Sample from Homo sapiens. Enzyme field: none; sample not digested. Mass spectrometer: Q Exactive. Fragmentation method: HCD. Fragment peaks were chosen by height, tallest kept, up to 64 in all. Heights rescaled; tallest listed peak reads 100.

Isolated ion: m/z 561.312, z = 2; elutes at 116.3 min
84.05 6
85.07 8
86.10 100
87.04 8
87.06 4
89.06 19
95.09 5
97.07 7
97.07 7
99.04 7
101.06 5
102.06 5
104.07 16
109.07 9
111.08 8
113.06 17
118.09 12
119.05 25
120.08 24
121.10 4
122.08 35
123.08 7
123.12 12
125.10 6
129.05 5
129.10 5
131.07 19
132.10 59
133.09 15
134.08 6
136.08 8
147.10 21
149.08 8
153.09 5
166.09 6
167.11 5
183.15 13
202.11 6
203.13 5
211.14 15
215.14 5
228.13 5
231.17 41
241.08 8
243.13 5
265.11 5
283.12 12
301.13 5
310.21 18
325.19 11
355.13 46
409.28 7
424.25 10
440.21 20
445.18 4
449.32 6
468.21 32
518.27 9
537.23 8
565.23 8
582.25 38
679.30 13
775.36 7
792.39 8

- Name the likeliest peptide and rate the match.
  (pyro)-QENLNPLVVL, almost certain, 99%

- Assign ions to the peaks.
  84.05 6 a1
85.07 8 n/a
86.10 100 imm. L/I
87.04 8 n/a
87.06 4 imm. N
89.06 19 n/a
95.09 5 n/a
97.07 7 n/a
97.07 7 n/a
99.04 7 n/a
101.06 5 n/a
102.06 5 imm. E
104.07 16 n/a
109.07 9 n/a
111.08 8 n/a
113.06 17 n/a
118.09 12 n/a
119.05 25 n/a
120.08 24 n/a
121.10 4 n/a
122.08 35 n/a
123.08 7 n/a
123.12 12 n/a
125.10 6 n/a
129.05 5 n/a
129.10 5 n/a
131.07 19 n/a
132.10 59 y1
133.09 15 n/a
134.08 6 n/a
136.08 8 n/a
147.10 21 n/a
149.08 8 n/a
153.09 5 n/a
166.09 6 n/a
167.11 5 n/a
183.15 13 internal-PL-CO
202.11 6 n/a
203.13 5 n/a
211.14 15 internal-PL
215.14 5 n/a
228.13 5 internal-NL
231.17 41 y2
241.08 8 b2
243.13 5 n/a
265.11 5 n/a
283.12 12 n/a
301.13 5 n/a
310.21 18 internal-PLV
325.19 11 internal-LNP
355.13 46 b3
409.28 7 internal-PLVV
424.25 10 internal-NPLV
440.21 20 a4
445.18 4 n/a
449.32 6 n/a
468.21 32 b4
518.27 9 n/a
537.23 8 n/a
565.23 8 b5-NH3
582.25 38 b5
679.30 13 b6
775.36 7 b7-NH3
792.39 8 b7

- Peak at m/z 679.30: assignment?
  That's b6 at m/z 679.30, in other words the first 6 residues (QENLNP), charge 1+.

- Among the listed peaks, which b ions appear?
  b2, b3, b4, b5, b6 and b7.

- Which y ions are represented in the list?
  y1 and y2.

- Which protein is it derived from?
  DNA-directed RNA polymerase III subunit RPC1 (POLR3A, O14802), residues 215 to 224.